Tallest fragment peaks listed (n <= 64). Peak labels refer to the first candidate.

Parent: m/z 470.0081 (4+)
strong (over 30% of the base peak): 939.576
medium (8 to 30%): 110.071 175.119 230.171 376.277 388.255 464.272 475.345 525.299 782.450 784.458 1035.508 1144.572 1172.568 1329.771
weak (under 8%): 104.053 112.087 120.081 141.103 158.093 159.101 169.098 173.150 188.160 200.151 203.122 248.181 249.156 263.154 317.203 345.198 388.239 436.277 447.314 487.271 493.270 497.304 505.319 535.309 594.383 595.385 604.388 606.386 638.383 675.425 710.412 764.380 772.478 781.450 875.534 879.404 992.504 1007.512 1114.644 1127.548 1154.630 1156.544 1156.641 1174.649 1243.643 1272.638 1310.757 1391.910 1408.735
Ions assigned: y1 +K[TMT6plex] at 376.277; y2 +V at 475.345; y3 +M at 606.386; b1 +[TMT6plex]-S at 317.203; b2 +F at 464.272; b3 +A at 535.309; b5 +ND at 764.380; b6 +D at 879.404; b7 +R at 1035.508; b8 +H at 1172.568; a2 at 436.277; a7 at 1007.512; a8 at 1144.572; immonium M at 104.053; immonium H at 110.071; immonium R-NH3 at 112.087; immonium F at 120.081; cleaved tag at 230.171
Proposed peptide: [TMT6plex]-SFANDDRHVMVK[TMT6plex]
Posterior probability: 99%
Modifications: a TMT 6/10/11-plex tag on the N-terminus and a TMT 6/10/11-plex tag on K12 | Chemical formula: C76[13C]8H135N21[15N]2O23S | Error: +0.1 ppm | Share of listed intensity explained: 33% | Bond coverage: 10 of 11 | From protein: Spermatid perinuclear RNA-binding protein (STRBP, Q96SI9) | Position in protein: 6-17 | Observed mass: 1876.003 Da | Order not fixed by the main ion series: N4-D5

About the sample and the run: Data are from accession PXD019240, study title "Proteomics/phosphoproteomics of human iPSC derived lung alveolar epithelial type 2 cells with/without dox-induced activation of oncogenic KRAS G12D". Source organism: Homo sapiens. Tryptic digestion, TMT 10-plex labelling of eight samples, pooling, basic reversed-phase HPLC into 12 fractions; each fraction analysed directly for proteome and after phosphopeptide enrichment; HCD on Q Exactive HF-X; MaxQuant/Andromeda peak lists. Conditions of this sample: strain: iPSC line with NKX2-1 GFP and SFTPC tdTomato reporters; material: iPSC-derived alveolar epithelial type 2 cells; genotype: doxycycline-inducible KRAS G12D in AAVS1; extract: whole proteome; tmt mix: doxycycline vs vehicle. Proteins were digested with trypsin. Note that the instrument was Q Exactive HF-X. The peak lists were processed by MaxQuant, which moves fragments of known charge to their 1+ m/z.